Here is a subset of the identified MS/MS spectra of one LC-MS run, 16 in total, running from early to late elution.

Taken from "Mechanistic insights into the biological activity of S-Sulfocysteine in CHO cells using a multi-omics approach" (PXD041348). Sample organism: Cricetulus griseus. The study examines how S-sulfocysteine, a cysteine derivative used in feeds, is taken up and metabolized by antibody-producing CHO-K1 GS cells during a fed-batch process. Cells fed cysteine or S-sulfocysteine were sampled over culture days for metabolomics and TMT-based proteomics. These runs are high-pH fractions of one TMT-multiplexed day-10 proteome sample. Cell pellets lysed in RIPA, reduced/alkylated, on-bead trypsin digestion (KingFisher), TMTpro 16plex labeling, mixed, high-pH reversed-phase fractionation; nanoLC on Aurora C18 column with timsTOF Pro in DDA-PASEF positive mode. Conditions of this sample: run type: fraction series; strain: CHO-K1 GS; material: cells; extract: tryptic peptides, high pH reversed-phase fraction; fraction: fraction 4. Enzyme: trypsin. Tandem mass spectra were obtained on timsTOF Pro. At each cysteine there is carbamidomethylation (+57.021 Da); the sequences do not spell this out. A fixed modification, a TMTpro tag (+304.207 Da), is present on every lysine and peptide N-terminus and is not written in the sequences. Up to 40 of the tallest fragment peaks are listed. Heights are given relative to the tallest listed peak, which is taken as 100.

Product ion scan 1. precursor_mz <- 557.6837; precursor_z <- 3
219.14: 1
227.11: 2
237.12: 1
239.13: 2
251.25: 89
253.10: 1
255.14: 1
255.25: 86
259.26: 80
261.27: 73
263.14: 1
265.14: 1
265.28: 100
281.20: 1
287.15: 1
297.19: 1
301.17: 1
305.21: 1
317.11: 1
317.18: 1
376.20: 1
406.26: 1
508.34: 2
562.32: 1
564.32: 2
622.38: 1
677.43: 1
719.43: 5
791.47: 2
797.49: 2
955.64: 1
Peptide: TKNPNGK
Probability: 90%
Explained intensity: 2%
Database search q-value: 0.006
Protein match: 7-dehydrocholesterol reductase (Dhcr7, A0A9J7JLT9)
Marked peaks:
- 305.21: tag ion
- 406.26: b1
- 508.34: y2
- 622.38: y3
- 719.43: y4

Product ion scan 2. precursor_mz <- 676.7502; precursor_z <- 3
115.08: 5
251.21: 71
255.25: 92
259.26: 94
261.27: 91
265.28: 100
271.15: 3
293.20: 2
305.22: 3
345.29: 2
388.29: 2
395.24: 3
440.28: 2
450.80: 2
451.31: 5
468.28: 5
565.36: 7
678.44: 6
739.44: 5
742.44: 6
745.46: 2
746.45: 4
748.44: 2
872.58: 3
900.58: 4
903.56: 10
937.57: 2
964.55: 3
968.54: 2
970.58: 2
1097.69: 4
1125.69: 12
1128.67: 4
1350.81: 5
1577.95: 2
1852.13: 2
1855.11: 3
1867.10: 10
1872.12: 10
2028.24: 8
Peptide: YKPQPQINK
Probability: 90%
Explained intensity: 14%
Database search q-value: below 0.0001
Marked peaks:
- 305.22: tag ion
- 395.24: y4-17^2
- 440.28: a1
- 450.80: b2^2
- 451.31: y1
- 468.28: b1
- 565.36: y2
- 678.44: y3
- 872.58: a2
- 900.58: b2
- 903.56: y5
- 1097.69: a4
- 1125.69: b4
- 1128.67: y7
- 1350.81: b6
- 1577.95: b8
- 2028.24: precursor

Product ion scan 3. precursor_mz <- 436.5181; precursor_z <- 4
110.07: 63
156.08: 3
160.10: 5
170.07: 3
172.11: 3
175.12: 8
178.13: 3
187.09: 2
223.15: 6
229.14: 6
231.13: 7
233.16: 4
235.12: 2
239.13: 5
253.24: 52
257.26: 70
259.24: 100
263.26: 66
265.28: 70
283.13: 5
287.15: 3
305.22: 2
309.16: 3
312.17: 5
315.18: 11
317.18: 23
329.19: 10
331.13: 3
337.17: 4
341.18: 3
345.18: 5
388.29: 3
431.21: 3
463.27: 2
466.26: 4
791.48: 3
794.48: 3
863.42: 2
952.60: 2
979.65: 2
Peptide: KGWALLHPGR
Probability: 90%
Explained intensity: 20%
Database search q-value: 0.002
Marked peaks:
- 110.07: Imm-H
- 175.12: y1
- 305.22: tag ion
- 312.17: y3-17
- 317.18: y8^3
- 329.19: y3
- 466.26: y4

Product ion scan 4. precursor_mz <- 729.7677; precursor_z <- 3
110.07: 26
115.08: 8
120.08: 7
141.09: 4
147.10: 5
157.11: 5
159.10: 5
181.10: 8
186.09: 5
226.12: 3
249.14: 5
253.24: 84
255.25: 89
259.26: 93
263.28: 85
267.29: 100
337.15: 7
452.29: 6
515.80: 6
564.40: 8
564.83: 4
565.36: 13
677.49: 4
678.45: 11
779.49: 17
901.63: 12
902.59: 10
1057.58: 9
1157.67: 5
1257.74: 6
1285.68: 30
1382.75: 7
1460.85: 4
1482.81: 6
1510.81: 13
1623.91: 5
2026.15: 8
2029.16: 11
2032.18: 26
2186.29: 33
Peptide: RPWQGQVEPQLLK
Probability: 90%
Explained intensity: 12%
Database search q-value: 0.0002
Marked peaks:
- 564.40: y2
- 677.49: y3
- 902.59: y5
- 1057.58: b6
- 1285.68: b8
- 1382.75: b9
- 1482.81: a10
- 1510.81: b10
- 1623.91: b11

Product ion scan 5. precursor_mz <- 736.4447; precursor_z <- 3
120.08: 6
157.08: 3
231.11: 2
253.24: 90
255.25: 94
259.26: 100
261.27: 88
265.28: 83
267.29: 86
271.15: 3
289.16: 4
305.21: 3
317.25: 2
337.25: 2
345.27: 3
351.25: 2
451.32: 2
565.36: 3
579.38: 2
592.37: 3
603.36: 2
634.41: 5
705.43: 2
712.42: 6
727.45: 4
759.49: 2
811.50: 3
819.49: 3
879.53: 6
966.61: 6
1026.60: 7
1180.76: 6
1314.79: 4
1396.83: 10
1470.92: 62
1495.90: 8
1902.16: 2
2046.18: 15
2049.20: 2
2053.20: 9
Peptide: KAASITSEVFNK
Probability: 90%
Explained intensity: 8%
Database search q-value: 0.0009
Marked peaks:
- 120.08: Imm-F
- 305.21: tag ion
- 451.32: y1
- 565.36: y2
- 634.41: b7^2
- 712.42: y3
- 811.50: y4
- 966.61: b4
- 1180.76: b6
- 1396.83: b8
- 1495.90: b9

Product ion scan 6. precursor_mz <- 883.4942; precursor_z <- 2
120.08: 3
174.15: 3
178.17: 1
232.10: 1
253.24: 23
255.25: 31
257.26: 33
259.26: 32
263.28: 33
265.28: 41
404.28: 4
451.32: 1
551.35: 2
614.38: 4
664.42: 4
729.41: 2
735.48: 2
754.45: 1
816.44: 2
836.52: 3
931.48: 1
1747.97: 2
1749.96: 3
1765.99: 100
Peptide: VFLATNSDYK
Probability: 90%
Explained intensity: 37%
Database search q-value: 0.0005
Marked peaks:
- 120.08: Imm-F
- 404.28: b1
- 451.32: y1
- 551.35: b2
- 614.38: y2
- 729.41: y3
- 735.48: b4
- 816.44: y4
- 836.52: b5
- 1765.99: precursor

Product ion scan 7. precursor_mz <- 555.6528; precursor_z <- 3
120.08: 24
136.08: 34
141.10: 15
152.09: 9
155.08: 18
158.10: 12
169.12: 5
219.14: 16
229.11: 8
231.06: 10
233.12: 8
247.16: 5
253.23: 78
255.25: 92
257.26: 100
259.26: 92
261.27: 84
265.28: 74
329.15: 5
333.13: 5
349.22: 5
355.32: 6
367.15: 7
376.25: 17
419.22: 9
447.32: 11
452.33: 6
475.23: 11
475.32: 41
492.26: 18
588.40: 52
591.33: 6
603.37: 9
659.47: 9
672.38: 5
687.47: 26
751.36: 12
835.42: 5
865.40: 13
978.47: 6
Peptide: AVLVLNCVGPYR
Probability: 99%
Explained intensity: 28%
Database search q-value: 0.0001
Marked peaks:
- 136.08: Imm-Y
- 158.10: y1-17
- 376.25: b1
- 447.32: a2
- 475.23: y4-17
- 475.32: b2
- 492.26: y4
- 588.40: b3
- 591.33: y5
- 659.47: a4
- 687.47: b4
- 751.36: y6
- 865.40: y7
- 978.47: y8

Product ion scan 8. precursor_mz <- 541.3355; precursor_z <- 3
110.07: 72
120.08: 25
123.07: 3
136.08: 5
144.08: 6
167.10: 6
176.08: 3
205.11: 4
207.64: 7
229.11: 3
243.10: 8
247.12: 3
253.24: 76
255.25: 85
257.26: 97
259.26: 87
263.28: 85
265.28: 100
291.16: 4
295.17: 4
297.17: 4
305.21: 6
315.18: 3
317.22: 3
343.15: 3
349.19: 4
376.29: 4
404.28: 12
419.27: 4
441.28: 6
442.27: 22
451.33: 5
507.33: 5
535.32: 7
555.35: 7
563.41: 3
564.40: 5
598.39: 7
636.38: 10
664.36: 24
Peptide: HLLENLFK
Probability: 85%
Explained intensity: 17%
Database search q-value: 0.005
Marked peaks:
- 110.07: Imm-H
- 120.08: Imm-F
- 305.21: tag ion
- 442.27: b1
- 555.35: b2
- 598.39: y2

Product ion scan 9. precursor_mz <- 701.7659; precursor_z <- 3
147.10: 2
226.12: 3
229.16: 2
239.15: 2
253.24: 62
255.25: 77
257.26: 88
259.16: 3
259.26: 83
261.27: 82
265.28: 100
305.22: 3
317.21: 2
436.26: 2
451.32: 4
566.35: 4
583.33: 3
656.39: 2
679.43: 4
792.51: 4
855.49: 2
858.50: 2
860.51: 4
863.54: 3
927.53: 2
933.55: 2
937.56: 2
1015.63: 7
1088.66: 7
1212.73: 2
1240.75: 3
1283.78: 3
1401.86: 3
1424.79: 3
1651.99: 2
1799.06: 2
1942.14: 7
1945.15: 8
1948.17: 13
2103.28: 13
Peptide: MFKPQALLDK
Probability: 90%
Explained intensity: 9%
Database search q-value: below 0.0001
Marked peaks:
- 436.26: b1
- 451.32: y1
- 566.35: y2
- 583.33: b2
- 656.39: b6^2
- 679.43: y3
- 792.51: y4
- 863.54: y5
- 1015.63: b3
- 1088.66: y7
- 1240.75: b5
- 2103.28: precursor

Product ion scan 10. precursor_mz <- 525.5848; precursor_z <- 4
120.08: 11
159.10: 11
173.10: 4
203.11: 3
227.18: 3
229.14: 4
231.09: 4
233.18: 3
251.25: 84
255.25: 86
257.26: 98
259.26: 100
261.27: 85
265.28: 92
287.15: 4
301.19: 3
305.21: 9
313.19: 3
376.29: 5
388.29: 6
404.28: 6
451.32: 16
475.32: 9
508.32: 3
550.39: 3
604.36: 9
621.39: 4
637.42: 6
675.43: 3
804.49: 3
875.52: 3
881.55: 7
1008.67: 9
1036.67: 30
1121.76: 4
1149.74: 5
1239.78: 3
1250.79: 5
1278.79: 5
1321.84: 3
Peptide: VAEKLEALSVK
Probability: 90%
Explained intensity: 16%
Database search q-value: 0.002
Marked peaks:
- 305.21: tag ion
- 376.29: a1
- 404.28: b1
- 451.32: y1
- 475.32: b2
- 550.39: y2
- 604.36: b3
- 637.42: y3
- 804.49: y9-17^2
- 1008.67: a4
- 1036.67: b4
- 1149.74: b5
- 1250.79: a6
- 1278.79: b6

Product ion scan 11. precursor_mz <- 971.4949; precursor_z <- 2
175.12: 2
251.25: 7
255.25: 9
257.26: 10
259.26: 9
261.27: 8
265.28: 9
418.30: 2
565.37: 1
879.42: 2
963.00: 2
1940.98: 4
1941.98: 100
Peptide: IFANTPDSGCVLGMR
Probability: 90%
Explained intensity: 65%
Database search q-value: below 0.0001
Marked peaks:
- 175.12: y1
- 418.30: b1
- 565.37: b2
- 879.42: y8
- 1941.98: precursor

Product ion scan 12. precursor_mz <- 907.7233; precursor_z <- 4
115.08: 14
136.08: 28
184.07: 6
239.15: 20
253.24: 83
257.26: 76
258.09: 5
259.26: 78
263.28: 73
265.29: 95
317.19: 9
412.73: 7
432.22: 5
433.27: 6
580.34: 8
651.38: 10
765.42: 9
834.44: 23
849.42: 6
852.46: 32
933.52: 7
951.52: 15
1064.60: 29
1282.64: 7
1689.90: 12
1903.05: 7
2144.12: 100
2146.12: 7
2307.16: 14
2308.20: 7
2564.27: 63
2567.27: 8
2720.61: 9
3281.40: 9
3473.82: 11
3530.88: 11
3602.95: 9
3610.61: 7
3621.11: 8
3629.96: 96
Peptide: QFANSVLPCYPGSNVENNLWQRPSNK
Probability: 90%
Explained intensity: 33%
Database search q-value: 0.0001
Marked peaks:
- 136.08: Imm-Y
- 433.27: b1
- 580.34: b2
- 651.38: b3
- 765.42: b4
- 834.44: b5-18
- 852.46: b5
- 951.52: b6
- 1064.60: b7
- 1282.64: y19^2
- 1689.90: y11
- 2144.12: y16
- 2564.27: y19

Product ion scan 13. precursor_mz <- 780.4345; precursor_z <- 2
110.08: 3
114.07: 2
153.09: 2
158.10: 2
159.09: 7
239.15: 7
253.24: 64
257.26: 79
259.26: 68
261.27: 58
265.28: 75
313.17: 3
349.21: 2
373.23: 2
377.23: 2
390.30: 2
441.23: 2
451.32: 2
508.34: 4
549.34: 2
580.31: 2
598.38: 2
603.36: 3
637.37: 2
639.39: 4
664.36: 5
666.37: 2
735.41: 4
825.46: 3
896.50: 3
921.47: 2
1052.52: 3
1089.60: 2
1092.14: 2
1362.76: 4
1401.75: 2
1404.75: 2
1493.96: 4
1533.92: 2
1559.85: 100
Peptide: LMDAWMGK
Probability: 90%
Explained intensity: 26%
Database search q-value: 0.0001
Protein match: ATP-dependent DNA helicase (Recql, G3HH18)
Marked peaks:
- 159.09: Imm-W
- 390.30: a1
- 451.32: y1
- 508.34: y2
- 549.34: b2
- 639.39: y3
- 664.36: b3
- 735.41: b4
- 825.46: y4
- 896.50: y5
- 921.47: b5
- 1052.52: b6
- 1559.85: precursor

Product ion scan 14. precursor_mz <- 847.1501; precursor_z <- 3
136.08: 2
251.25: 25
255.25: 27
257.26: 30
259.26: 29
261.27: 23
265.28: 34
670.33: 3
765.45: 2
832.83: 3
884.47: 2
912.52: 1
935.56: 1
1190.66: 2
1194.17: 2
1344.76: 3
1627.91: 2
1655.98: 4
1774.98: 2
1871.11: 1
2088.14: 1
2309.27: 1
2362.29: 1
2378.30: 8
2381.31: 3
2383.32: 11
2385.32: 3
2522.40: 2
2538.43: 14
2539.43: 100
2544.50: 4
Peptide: SYDLTPVDKFWQK
Probability: 90%
Explained intensity: 34%
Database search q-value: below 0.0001
Marked peaks:
- 136.08: Imm-Y
- 670.33: b3
- 765.45: y3
- 884.47: b5
- 912.52: y4
- 935.56: y10^2
- 1627.91: b9
- 1655.98: y8
- 1774.98: b10
- 2539.43: precursor

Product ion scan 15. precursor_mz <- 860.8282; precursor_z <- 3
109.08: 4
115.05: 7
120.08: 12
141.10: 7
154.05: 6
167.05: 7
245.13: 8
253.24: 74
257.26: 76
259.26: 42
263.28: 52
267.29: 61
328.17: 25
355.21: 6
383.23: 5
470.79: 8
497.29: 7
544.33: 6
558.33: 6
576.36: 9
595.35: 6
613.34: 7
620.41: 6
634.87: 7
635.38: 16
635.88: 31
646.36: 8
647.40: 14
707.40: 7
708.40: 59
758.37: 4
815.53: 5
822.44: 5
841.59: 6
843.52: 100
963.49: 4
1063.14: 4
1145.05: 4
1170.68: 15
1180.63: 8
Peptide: LASAPVPFTVLSLTGNPCK
Probability: 90%
Explained intensity: 29%
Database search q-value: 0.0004
Marked peaks:
- 558.33: int(PFTVL)
- 647.40: b4
- 708.40: y3
- 815.53: a6
- 822.44: y4
- 843.52: b6
- 963.49: y6-17
- 1170.68: b9-18
- 1180.63: y8

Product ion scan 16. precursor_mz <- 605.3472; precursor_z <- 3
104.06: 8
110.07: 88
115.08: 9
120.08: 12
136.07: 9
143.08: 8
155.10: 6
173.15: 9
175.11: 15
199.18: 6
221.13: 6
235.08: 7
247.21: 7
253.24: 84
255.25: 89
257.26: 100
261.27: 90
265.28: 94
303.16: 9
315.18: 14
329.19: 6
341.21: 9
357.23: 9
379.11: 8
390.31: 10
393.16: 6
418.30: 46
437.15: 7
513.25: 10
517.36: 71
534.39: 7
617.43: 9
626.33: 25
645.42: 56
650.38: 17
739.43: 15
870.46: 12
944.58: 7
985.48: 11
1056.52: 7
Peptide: LVQLADMLLNHSR
Probability: 99%
Explained intensity: 36%
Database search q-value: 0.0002
Marked peaks:
- 110.07: Imm-H
- 390.31: a1
- 418.30: b1
- 513.25: y4
- 517.36: b2
- 617.43: a3
- 626.33: y5
- 645.42: b3
- 739.43: y6
- 870.46: y7
- 944.58: b6
- 985.48: y8
- 1056.52: y9